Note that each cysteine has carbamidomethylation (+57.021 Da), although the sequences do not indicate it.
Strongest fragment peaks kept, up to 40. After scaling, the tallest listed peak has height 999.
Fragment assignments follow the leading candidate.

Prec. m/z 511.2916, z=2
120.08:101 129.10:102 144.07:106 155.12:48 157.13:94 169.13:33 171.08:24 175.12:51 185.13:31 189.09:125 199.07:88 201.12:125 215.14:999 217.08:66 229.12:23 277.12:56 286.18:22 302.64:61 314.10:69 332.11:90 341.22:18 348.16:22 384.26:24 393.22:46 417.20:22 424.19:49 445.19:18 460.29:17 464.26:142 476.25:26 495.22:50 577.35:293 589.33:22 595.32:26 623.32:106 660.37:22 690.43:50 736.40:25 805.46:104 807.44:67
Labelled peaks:
mz,ion
215.14,y2 +PV
286.18,y3 +A
185.13,b2 +AI
460.29,b4 +KF
589.33,b5 +E
736.40,b6 +F
807.44,b7 +A
157.13,a2
348.16,internal EFA
424.19,internal FEF
495.22,internal FEFA
120.08,imm F
Candidate: AIKFEFAPV, probability 98%
Modified residues: none; Formula: C51H76N10O12; Theoretical neutral mass: 1020.5644 Da; Share of listed intensity explained: 43%; Measured neutral mass: 1020.569 Da; Termini: one end was not made by the enzyme; Residues whose order the peaks leave open: A1-I2, K3-F4, P8-V9

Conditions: The sample was prepared from Brachypodium distachyon. Experimental condition: material: leaf; health: healthy; extract: co-immunoprecipitation eluate, in-gel trypsin digest. Digestion was done with trypsin. Acquisition details: instrument Q Exactive HF, fragmentation HCD.